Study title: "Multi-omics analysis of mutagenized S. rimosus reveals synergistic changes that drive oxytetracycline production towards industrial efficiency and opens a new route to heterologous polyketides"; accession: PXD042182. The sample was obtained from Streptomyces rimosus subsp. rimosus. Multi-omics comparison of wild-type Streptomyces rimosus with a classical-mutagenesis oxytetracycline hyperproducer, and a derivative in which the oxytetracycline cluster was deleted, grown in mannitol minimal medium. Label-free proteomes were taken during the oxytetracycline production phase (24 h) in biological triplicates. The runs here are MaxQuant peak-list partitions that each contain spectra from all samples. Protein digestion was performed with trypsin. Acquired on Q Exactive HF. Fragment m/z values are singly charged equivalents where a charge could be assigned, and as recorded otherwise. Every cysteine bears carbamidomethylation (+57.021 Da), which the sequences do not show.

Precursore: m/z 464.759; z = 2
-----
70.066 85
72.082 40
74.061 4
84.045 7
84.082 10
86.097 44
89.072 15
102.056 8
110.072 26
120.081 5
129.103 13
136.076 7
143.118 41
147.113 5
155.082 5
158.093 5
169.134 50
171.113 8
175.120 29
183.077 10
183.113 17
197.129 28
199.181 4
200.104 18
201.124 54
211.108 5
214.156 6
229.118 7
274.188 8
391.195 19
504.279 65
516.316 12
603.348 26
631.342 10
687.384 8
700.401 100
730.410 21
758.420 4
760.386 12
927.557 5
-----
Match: EVPVISER
Conf.: 99%
Calculated monoisotopic mass: 927.5025 Da; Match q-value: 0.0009; Protein match: Trehalose-phosphate synthase (otsA, A0ABY3Z2D3); Position in protein: 404-411; Measured neutral mass: 927.503 Da
Interpreted peaks:
- 700.401: y6
- 70.066: Imm-P
- 504.279: y4
- 201.124: a2
- 169.134: int. VP-CO
- 86.097: Imm-L/I
- 72.082: Imm-V
- 175.120: y1
- 197.129: int. VP
- 603.348: y5
- 391.195: y3
- 102.056: a1
- 229.118: b2
- 84.045: Imm-E-H2O
- 211.108: b2-H2O
- 158.093: y1-NH3